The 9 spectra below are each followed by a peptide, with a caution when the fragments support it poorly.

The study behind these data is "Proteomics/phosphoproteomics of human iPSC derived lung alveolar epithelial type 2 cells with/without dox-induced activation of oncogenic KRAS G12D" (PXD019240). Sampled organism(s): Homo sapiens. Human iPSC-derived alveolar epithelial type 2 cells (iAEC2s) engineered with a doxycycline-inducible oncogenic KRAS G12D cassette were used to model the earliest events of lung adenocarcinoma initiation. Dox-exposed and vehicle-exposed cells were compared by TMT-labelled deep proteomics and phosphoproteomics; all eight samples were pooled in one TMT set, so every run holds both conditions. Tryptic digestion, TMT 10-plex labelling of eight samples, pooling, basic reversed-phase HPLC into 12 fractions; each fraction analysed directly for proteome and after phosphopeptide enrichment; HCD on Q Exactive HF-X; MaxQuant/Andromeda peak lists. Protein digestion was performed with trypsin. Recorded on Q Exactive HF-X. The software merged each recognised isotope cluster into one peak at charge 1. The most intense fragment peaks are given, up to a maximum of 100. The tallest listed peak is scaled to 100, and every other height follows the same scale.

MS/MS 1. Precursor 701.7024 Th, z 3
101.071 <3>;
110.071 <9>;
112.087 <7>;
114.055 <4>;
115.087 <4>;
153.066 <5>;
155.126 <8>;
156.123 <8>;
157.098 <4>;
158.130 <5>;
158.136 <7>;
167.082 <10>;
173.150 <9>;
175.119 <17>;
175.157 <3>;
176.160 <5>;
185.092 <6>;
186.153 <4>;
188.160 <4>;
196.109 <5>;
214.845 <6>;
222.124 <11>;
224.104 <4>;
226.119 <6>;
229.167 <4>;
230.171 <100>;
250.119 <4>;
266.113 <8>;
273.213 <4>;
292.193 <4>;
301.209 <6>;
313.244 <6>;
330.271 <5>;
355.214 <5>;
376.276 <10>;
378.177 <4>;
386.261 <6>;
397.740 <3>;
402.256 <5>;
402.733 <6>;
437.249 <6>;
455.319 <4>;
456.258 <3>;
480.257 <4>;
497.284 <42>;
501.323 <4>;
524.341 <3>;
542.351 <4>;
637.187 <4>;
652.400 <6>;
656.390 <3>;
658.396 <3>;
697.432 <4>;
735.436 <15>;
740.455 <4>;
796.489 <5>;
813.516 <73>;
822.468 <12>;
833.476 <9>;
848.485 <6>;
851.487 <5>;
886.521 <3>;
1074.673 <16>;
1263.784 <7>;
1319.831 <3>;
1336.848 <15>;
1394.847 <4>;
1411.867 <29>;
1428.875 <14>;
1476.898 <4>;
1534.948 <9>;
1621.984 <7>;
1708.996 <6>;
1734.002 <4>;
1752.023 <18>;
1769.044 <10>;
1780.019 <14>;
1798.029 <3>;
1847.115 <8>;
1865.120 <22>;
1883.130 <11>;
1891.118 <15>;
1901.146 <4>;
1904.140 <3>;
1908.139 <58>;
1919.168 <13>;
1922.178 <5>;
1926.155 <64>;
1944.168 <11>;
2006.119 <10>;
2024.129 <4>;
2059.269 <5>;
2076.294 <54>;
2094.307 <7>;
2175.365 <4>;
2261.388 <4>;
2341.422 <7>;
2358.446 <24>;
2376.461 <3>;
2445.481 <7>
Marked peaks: 175.12 [y1], 497.28 [y4], 301.21 [b1], 402.26 [b2], 501.32 [b3], 480.26 [y4-NH3], 833.48 [y7-H3PO4], 1074.67 [b6-H3PO4], 273.21 [a1], 101.07 [imm. Q], 112.09 [imm. R-NH3], 230.17 [cleaved tag]
ID: [TMT6plex]-ATVFK[TMT6plex]S[Phospho]PRT[Phospho]PPQR - probable
Modifications: a TMT 6/10/11-plex tag on the N-terminus, a TMT 6/10/11-plex tag on K5, phosphorylation on S6 and phosphorylation on T9 | Source protein: UBX domain-containing protein 2B (UBXN2B, Q14CS0) | Stretches of unproven order: F4-T9, P10-Q12

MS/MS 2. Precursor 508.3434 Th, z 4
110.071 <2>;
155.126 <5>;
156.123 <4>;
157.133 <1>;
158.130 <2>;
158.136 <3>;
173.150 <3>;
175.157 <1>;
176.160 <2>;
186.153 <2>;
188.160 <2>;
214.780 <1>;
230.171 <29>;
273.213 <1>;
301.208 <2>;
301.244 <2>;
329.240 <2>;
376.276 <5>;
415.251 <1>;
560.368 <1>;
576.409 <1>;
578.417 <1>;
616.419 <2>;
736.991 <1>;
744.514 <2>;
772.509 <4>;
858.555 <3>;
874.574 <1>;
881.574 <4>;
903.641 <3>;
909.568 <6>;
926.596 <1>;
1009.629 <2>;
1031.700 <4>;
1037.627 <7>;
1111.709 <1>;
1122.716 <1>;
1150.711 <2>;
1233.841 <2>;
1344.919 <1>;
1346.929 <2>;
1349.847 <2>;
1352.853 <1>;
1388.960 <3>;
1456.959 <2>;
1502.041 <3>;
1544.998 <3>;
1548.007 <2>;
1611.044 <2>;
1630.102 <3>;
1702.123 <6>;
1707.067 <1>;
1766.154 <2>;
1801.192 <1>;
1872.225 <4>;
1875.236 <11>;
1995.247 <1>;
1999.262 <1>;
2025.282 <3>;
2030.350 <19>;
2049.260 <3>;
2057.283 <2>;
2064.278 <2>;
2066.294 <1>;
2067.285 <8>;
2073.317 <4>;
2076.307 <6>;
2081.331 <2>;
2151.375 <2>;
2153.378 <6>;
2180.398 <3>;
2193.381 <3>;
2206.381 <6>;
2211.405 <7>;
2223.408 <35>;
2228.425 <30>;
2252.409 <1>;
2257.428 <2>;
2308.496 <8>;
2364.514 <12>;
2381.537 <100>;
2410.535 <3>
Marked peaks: 376.28 [y1], 1702.12 [y10], 329.24 [b1], 301.24 [a1], 2030.35 [precursor], 230.17 [cleaved tag]
ID: [TMT6plex]-VPAK[TMT6plex]K[TMT6plex]ITAASK[TMT6plex] - uncertain

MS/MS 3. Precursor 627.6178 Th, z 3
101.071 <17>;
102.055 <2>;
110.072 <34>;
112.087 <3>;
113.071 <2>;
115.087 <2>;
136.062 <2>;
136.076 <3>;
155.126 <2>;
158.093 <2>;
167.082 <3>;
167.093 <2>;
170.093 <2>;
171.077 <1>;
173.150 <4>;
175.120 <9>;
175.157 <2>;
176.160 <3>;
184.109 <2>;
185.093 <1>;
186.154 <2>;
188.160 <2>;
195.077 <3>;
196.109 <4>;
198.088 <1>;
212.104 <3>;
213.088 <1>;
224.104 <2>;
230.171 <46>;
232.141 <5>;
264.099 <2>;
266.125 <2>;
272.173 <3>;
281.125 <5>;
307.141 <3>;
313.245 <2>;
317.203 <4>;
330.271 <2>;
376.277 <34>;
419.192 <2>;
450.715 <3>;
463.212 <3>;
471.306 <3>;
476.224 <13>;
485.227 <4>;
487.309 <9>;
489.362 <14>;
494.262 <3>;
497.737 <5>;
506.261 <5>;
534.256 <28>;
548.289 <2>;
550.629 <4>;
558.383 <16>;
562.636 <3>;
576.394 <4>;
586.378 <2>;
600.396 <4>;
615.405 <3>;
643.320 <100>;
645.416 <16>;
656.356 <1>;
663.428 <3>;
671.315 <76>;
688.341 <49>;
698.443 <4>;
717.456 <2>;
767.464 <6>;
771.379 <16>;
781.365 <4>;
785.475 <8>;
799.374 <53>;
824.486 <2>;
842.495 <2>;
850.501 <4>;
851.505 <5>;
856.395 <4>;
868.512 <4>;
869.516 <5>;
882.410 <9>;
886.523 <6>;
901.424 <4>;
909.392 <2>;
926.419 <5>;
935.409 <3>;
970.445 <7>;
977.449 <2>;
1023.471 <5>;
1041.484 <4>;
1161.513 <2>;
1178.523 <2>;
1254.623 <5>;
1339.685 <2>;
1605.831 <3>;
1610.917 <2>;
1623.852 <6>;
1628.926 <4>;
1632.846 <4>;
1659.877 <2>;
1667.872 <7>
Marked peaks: 376.28 [y1], 489.36 [y2], 656.36 [y3], 317.20 [b1], 534.26 [b3], 671.32 [b4], 799.37 [b5], 450.72 [b6^2], 558.38 [y3-H3PO4], 645.42 [y4-H3PO4], 781.37 [b5-H2O], 882.41 [b6-H2O], 485.23 [b7-H3PO4^2], 506.26 [a3], 643.32 [a4], 771.38 [a5], 101.07 [imm. Q], 110.07 [imm. H], 230.17 [cleaved tag]
ID: [TMT6plex]-SC[Carbamidomethyl]GHQTS[Phospho]ASS[Phospho]LK[TMT6plex] - favoured; else [TMT6plex]-SC[Carbamidomethyl]GHQTS[Phospho]AS[Phospho]SLK[TMT6plex] - outside chance
Source protein: Ras-related GTP-binding protein C (RRAGC, Q9HB90)

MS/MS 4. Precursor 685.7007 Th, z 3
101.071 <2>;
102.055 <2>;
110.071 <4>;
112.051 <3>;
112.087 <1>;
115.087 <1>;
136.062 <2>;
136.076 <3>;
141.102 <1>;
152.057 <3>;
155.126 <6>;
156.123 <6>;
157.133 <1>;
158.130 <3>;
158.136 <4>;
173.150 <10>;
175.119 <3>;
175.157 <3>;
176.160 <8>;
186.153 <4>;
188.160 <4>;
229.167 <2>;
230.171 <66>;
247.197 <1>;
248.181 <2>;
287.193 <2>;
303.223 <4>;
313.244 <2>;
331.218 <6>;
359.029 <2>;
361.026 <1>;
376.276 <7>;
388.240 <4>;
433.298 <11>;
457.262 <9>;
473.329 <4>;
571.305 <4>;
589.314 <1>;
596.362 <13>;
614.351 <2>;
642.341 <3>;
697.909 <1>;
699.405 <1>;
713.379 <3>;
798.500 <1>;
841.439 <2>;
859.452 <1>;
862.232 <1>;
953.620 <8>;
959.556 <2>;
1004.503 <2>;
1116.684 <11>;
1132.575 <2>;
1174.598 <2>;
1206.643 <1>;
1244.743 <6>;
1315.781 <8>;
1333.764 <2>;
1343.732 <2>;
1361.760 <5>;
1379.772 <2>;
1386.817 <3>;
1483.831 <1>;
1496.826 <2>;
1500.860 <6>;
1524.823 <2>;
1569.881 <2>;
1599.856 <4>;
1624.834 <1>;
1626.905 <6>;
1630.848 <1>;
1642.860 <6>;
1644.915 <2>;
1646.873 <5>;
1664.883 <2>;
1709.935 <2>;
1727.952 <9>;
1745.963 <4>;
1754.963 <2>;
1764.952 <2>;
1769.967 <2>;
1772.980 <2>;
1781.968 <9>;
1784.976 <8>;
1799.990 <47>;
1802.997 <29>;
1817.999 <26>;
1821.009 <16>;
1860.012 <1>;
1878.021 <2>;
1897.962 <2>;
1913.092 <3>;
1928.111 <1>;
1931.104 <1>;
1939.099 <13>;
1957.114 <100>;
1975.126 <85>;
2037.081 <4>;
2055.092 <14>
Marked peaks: 376.28 [y1], 433.30 [y2], 596.36 [y3], 953.62 [y4], 1116.68 [y5], 1244.74 [y6], 1315.78 [y7], 1386.82 [y8], 1500.86 [y9], 331.22 [b1], 388.24 [b2], 1483.83 [y9-NH3], 1569.88 [y10-H3PO4], 1626.91 [y11-H3PO4], 457.26 [b3-H3PO4], 571.31 [b4-H3PO4], 642.34 [b5-H3PO4], 713.38 [b6-H3PO4], 841.44 [b7-H3PO4], 1004.50 [b8-H3PO4], 1361.76 [b9-H3PO4], 1524.82 [b10-H3PO4], 303.22 [a1], 2055.09 [precursor], 101.07 [imm. Q], 136.08 [imm. Y], 230.17 [cleaved tag]
ID: [TMT6plex]-TGS[Phospho]NAAQYK[TMT6plex]YGK[TMT6plex] - secure
Modifications: a TMT 6/10/11-plex tag on the N-terminus, phosphorylation on S3, a TMT 6/10/11-plex tag on K9 and a TMT 6/10/11-plex tag on K12 | Source protein: Actin filament-associated protein 1 (AFAP1, Q8N556) | Stretches of unproven order: none

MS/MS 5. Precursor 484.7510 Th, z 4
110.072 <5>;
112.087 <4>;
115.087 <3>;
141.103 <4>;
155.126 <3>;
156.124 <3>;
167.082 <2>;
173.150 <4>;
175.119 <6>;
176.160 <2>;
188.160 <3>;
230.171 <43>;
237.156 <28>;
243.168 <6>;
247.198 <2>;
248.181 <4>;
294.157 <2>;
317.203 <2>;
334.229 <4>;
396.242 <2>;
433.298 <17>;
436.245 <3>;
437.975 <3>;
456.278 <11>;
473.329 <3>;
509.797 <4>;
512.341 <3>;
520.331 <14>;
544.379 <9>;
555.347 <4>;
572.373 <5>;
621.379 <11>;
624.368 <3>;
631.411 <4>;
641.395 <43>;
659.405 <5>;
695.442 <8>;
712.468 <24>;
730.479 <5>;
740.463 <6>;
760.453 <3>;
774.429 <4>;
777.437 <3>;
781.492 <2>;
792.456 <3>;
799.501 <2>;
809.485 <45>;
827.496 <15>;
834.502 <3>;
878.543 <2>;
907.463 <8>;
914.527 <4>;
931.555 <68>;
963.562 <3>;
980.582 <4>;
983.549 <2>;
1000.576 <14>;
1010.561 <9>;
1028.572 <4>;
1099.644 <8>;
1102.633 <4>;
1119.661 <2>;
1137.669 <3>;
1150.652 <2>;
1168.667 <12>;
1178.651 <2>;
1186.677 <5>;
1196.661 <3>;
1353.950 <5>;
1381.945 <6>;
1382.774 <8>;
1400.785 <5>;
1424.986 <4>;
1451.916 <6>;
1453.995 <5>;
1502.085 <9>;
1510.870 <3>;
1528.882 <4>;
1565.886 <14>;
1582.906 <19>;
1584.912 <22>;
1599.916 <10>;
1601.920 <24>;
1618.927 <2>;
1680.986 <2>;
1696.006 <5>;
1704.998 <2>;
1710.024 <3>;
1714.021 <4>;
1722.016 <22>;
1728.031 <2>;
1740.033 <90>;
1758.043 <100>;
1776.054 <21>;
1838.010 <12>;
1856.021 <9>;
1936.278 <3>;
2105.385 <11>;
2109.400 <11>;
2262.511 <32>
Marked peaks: 433.30 [y2], 520.33 [y3], 621.38 [y4], 834.50 [y6], 931.56 [y7], 317.20 [b1], 237.16 [b2^2], 572.37 [b3], 760.45 [y5-NH3], 914.53 [y7-NH3], 1000.58 [y8-H3PO4], 1099.64 [y9-H3PO4], 456.28 [b2-NH3], 555.35 [b3-NH3], 641.40 [b4-H3PO4], 740.46 [b5-H3PO4], 907.46 [b6-H3PO4], 544.38 [a3], 112.09 [imm. R-NH3], 230.17 [cleaved tag]
ID: [TMT6plex]-SRVS[Phospho]VS[Phospho]PGRTSGK[TMT6plex] - secure
Modifications: a TMT 6/10/11-plex tag on the N-terminus, phosphorylation on S4, phosphorylation on S6 and a TMT 6/10/11-plex tag on K13 | Source protein: Serine/arginine repetitive matrix protein 1 (SRRM1, Q8IYB3) | Stretches of unproven order: S4-S6, G8-R9, G12-K13

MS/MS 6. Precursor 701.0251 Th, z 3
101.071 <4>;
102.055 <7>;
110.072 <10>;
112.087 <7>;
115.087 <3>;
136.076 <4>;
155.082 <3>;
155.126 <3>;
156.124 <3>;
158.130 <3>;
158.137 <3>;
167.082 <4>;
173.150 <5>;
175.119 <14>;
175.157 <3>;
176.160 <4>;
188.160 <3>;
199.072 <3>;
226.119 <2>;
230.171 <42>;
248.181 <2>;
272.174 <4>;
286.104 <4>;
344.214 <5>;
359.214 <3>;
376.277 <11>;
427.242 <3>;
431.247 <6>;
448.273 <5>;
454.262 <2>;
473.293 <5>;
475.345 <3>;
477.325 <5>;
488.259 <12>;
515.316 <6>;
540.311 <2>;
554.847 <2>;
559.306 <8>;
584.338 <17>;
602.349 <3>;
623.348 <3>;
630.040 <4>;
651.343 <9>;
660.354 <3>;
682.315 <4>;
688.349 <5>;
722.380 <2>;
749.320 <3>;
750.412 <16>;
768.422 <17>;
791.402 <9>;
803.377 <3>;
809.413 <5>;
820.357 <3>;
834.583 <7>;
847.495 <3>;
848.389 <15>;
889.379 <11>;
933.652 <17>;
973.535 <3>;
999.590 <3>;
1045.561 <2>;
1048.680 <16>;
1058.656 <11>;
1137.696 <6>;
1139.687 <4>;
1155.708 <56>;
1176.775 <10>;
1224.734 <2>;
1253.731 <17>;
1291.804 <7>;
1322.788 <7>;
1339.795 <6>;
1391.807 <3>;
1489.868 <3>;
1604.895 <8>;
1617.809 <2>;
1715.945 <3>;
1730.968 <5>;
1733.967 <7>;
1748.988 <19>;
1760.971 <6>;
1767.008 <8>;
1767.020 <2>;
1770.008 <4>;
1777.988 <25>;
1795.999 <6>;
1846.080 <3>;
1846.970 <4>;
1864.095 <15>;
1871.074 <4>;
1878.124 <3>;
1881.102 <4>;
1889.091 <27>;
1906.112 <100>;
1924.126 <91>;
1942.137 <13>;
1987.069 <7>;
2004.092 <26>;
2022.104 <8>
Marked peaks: 175.12 [y1], 1058.66 [y7], 1155.71 [y8], 359.21 [b1], 515.32 [b2], 682.32 [b3], 1137.70 [y8-H2O], 1224.73 [y9-H3PO4], 584.34 [b3-H3PO4], 848.39 [b5-H3PO4], 101.07 [imm. Q], 102.06 [imm. E], 112.09 [imm. R-NH3], 230.17 [cleaved tag]
ID: [TMT6plex]-ERS[Phospho]PS[Phospho]PPTIQSK[TMT6plex]R - probable
Modifications: a TMT 6/10/11-plex tag on the N-terminus, phosphorylation on S3, phosphorylation on S5 and a TMT 6/10/11-plex tag on K12 | Source protein: Genetic suppressor element 1 (GSE1, Q14687) | Stretches of unproven order: P4-S5, P7-K12

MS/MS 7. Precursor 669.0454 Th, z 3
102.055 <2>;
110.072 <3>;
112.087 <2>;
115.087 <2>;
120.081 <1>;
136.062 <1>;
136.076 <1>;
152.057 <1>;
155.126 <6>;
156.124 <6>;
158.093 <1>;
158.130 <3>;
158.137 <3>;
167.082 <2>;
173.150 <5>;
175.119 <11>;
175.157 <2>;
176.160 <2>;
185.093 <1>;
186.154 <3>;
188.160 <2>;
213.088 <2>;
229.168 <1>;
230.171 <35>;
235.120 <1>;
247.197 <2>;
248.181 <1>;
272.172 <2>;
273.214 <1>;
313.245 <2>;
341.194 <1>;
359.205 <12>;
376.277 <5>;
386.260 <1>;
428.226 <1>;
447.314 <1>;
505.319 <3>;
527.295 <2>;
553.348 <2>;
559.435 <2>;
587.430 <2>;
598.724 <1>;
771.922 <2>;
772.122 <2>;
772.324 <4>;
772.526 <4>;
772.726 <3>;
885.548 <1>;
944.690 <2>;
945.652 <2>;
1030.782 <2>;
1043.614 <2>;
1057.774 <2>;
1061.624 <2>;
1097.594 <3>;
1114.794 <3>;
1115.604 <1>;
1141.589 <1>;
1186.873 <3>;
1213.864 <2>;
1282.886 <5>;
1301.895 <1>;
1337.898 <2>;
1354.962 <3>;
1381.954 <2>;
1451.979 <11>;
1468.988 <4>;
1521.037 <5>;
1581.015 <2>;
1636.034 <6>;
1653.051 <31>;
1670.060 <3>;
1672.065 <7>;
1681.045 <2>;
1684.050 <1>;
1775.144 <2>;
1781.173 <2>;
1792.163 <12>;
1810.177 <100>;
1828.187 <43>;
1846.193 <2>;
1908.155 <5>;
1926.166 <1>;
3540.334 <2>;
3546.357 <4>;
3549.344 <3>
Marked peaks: 175.12 [y1], 359.21 [y3], 587.43 [b1], 944.69 [b2], 1057.77 [b3], 1114.79 [b4], 1213.86 [b5], 158.09 [y1-NH3], 341.19 [y3-H2O], 428.23 [y4-H3PO4], 527.30 [y5-H3PO4], 1282.89 [b6-H3PO4], 1381.95 [b7-H3PO4], 559.44 [a1], 112.09 [imm. R-NH3], 230.17 [cleaved tag]
ID: [TMT6plex]-K[TMT6plex]K[TMT6plex]LGVS[Phospho]VS[Phospho]PSR - probable
Modifications: a TMT 6/10/11-plex tag on the N-terminus, a TMT 6/10/11-plex tag on K1, a TMT 6/10/11-plex tag on K2, phosphorylation on S6 and phosphorylation on S8 | Source protein: Zinc finger CCCH domain-containing protein 18 (ZC3H18, Q86VM9) | Stretches of unproven order: S6-S8, P9-S10

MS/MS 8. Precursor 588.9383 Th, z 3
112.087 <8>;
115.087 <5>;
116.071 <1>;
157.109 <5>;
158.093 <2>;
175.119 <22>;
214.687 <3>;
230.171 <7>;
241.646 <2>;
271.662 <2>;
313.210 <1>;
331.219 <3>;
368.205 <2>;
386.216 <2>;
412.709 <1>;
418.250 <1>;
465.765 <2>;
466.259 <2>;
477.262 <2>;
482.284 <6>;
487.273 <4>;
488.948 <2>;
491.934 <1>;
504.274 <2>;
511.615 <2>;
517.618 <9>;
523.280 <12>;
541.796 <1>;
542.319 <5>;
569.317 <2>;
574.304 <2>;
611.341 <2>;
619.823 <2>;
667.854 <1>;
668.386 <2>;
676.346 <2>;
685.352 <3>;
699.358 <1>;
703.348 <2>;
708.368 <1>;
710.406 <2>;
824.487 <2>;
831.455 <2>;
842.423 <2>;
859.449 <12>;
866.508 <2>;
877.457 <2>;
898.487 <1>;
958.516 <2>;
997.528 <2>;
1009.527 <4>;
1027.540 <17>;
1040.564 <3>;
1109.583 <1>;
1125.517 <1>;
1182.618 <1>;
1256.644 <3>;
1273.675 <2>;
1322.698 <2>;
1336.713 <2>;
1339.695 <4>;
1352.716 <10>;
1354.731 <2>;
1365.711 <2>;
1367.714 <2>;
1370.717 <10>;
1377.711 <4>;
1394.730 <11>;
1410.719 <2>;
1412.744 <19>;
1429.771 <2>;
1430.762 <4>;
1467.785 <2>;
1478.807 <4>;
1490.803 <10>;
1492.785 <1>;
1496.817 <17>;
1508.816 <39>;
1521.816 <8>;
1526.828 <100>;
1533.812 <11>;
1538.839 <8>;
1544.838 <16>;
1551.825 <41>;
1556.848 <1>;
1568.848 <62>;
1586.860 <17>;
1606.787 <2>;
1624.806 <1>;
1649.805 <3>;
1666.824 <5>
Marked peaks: 175.12 [y1], 542.32 [y5], 271.66 [y5^2], 331.22 [b1], 418.25 [b2], 157.11 [y1-H2O], 158.09 [y1-NH3], 313.21 [y2-H2O], 611.34 [y6-H3PO4], 710.41 [y7-H3PO4], 866.51 [y8-H3PO4], 541.80 [y10-H3PO4^2], 487.27 [b3-H3PO4], 574.30 [b4-H3PO4], 703.35 [b5-H3PO4], 859.45 [b6-H3PO4], 958.52 [b7-H3PO4], 1125.52 [b8-H3PO4], 112.09 [imm. R-NH3], 230.17 [cleaved tag]
ID: [TMT6plex]-TSS[Phospho]SERVS[Phospho]PGGRR - favoured; else [TMT6plex]-T[Phospho]SSSERVS[Phospho]PGGRR - outside chance
Source protein: Echinoderm microtubule-associated protein-like 1 (EML1, O00423)

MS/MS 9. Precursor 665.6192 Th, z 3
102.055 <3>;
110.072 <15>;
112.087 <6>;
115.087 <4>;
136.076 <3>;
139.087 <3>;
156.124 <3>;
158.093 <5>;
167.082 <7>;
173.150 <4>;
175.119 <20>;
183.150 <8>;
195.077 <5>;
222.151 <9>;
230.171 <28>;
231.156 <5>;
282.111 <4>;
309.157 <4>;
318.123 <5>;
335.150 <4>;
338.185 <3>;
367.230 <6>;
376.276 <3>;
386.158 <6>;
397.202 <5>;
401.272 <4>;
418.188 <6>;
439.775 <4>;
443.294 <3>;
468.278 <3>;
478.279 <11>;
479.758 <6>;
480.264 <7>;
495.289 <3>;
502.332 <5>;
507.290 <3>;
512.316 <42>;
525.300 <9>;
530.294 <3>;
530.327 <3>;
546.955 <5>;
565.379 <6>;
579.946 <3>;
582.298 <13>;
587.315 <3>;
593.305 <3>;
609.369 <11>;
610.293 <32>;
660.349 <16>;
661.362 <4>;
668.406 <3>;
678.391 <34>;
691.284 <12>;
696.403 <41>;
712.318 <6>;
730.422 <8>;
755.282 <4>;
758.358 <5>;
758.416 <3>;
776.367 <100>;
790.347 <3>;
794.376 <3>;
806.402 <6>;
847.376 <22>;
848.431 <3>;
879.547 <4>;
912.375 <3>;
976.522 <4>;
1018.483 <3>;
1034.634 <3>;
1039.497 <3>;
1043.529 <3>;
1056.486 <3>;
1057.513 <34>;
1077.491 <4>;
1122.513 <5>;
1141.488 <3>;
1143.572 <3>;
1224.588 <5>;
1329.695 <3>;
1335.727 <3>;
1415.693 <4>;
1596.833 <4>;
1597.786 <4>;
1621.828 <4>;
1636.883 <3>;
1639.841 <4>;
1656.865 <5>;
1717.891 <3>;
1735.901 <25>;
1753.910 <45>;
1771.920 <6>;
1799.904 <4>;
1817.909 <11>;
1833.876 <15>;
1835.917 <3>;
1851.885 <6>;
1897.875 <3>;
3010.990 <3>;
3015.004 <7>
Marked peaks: 175.12 [y1], 335.15 [y2], 755.28 [y6], 443.29 [b2], 222.15 [b2^2], 610.29 [b3], 158.09 [y1-NH3], 318.12 [y2-NH3], 418.19 [y3-CH4SO], 691.28 [y6-CH4SO], 847.38 [y8-CH4SO], 1057.51 [y10-CH4SO], 512.32 [b3-H3PO4], 609.37 [b4-H3PO4], 776.37 [b5-H3PO4], 1043.53 [b8-H3PO4], 1415.69 [b12-H3PO4], 582.30 [a3], 102.06 [imm. E], 112.09 [imm. R-NH3], 230.17 [cleaved tag]
ID: [TMT6plex]-GRS[Phospho]PS[Phospho]PIGVGSEM[Oxidation]C[Carbamidomethyl]R - uncertain; else [TMT6plex]-GRS[Phospho]PSPIGVGS[Phospho]EM[Oxidation]C[Carbamidomethyl]R - uncertain
Source protein: Microtubule cross-linking factor 1 (MTCL1, Q9Y4B5)